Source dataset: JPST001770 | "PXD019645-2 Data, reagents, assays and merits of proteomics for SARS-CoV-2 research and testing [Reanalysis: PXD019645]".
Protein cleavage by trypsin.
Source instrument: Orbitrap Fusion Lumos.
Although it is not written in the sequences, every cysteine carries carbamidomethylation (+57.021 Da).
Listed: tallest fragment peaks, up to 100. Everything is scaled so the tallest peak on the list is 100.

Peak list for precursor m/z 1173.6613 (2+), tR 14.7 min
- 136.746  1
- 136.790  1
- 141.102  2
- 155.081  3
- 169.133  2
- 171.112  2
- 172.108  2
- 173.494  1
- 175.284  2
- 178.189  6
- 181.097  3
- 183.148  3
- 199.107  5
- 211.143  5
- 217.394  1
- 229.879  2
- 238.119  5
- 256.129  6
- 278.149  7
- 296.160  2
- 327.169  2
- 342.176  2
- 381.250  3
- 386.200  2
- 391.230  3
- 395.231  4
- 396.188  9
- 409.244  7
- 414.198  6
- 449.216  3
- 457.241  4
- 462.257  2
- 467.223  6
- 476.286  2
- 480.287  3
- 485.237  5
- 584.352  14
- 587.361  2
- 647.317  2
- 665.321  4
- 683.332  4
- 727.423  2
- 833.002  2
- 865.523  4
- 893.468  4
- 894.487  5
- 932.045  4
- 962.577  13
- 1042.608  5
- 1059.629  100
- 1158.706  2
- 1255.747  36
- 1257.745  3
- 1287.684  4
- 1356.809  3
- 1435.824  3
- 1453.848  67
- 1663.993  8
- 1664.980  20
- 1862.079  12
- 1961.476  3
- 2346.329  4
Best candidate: APGTSAPTPLPTPVPPPLAPAQLR [99%]
Modified residues: none
Theoretical neutral mass: 2345.3107 Da
Matched intensity: 83%
Cleavages seen: 12 of 23
Order not shown by the fragments: A1-T4, P7-T8, P9-L10, P17-A19, P20-R24
Fragment ions: y10 1059.629, y14 1453.848, y12 1255.747, y5 584.352, y9 962.577, y18 1862.079, b5-H2O 396.188, y16 1663.993, internal PTPL 409.244, internal PTP-H2O 278.149, b6-H2O 467.223, b5 414.198, internal PGT 256.129, b6 485.237, y10-NH3 1042.608, internal PT 199.107, internal PL 211.143, internal PGT-H2O 238.119, internal PTPV 395.231, b8-H2O 665.321, b10 893.468, a6 457.241, y8 865.523, b8 683.332, b14 1287.684, y13 1356.809, internal PVPP 391.230, internal PL-CO 183.148, internal PG 155.081, internal PT-H2O 181.097, y14-H2O 1435.824, b4 327.169, internal PPPLA 476.286, a5 386.200, y14++ 727.423, internal PTP 296.160, internal PT-CO 171.112, y11 1158.706, a2 141.102